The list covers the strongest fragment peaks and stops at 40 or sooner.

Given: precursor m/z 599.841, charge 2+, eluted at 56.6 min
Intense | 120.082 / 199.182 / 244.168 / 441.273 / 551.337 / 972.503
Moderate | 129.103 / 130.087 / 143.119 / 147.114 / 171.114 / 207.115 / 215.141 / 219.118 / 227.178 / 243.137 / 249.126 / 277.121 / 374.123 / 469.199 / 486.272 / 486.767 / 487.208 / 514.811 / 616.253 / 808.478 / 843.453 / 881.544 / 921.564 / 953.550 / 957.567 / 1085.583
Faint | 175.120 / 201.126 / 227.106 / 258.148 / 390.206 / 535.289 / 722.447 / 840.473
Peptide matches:
1. ILEDEIEIPK [0.99]
PTMs: none; Explained intensity: 39%; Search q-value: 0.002; Residues whose order the peaks leave open: D4-I8
Fragment ions: 199.182 = a2, 972.503 = y8, 244.168 = y2, 227.178 = b2, 843.453 = y7, 487.208 = internal LEDE, 147.114 = y1, 129.103 = y1-H2O, 1085.583 = y9, 374.123 = internal EDE, 130.087 = y1-NH3

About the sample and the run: Protease used: trypsin. Recorded with HCD fragmentation (instrument: Orbitrap Fusion).